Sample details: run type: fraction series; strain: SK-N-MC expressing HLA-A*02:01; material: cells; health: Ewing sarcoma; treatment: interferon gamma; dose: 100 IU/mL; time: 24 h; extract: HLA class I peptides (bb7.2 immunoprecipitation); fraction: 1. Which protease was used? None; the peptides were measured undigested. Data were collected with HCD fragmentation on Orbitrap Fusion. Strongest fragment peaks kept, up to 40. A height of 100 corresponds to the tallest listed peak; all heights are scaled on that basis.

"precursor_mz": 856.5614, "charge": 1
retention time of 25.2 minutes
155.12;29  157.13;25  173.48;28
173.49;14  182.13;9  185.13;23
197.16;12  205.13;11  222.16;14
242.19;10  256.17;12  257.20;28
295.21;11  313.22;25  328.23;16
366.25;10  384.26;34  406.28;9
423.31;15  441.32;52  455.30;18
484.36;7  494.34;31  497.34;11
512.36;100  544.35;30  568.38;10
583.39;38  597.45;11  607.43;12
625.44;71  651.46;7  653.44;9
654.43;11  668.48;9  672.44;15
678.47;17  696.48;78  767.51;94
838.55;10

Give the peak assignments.
544.35  y6
672.44  y7 +K
185.13  b2 +AL
313.22  b3 +K
441.32  b4 +K
512.36  b5 +A
625.44  b6 +L
696.48  b7 +A
767.51  b8 +A
423.31  b4-H2O
494.34  b5-H2O
607.43  b6-H2O
678.47  b7-H2O
157.13  a2
484.36  a5
597.45  a6
668.48  a7
838.55  precursor-H2O
242.19  internal LK
256.17  internal ALA
257.20  internal KK
328.23  internal KKA
384.26  internal KALA

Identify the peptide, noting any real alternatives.
ALKKALAAA
Posterior probability: 99%
Other contenders: nothing close

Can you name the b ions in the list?
b2, b3, b4, b5, b6, b7 and b8.

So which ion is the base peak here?
At m/z 512.36: b5, corresponding to the first 5 residues (ALKKA), charge 1+.